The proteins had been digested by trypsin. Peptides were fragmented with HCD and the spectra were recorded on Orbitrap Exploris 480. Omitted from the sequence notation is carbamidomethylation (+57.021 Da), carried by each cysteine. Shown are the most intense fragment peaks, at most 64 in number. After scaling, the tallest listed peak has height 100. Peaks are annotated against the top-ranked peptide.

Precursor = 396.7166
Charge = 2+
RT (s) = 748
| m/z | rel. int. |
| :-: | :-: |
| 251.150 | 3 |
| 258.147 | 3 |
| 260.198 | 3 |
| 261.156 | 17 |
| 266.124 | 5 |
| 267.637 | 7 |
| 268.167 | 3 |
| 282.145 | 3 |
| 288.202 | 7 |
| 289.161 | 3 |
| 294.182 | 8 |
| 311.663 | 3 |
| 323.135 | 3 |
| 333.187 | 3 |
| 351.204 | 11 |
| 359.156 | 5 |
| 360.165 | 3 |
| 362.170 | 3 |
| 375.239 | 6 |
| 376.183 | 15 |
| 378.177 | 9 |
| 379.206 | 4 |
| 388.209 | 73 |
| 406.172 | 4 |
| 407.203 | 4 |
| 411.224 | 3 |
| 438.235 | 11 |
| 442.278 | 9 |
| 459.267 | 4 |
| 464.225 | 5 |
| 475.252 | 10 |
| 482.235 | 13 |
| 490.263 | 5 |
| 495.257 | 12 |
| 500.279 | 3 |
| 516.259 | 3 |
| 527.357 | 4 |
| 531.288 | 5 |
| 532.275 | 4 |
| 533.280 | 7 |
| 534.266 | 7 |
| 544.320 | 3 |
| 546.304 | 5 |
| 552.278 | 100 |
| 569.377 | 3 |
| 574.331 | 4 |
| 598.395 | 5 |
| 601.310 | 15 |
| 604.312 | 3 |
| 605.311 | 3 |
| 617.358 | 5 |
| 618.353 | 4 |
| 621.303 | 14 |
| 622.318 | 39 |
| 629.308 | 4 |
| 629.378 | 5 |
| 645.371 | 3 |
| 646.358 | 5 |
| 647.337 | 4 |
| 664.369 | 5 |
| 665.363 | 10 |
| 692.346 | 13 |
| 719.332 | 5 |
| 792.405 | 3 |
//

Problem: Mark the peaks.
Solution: 261.156 y2; 311.663 y5++; 359.156 y3-NH3; 362.170 internal-FVD; 376.183 y3; 475.252 y4; 532.275 b5; 604.312 y5-H2O; 622.318 y5

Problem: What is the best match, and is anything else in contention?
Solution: AVFVDNK
Match probability: 98%
Not ruled out: none close
Further peaks fit a co-eluting peptide: GHAPGILK [z=2] - 260.198 y2; 266.124 b3; 527.357 y5; 533.280 b6; 598.395 y6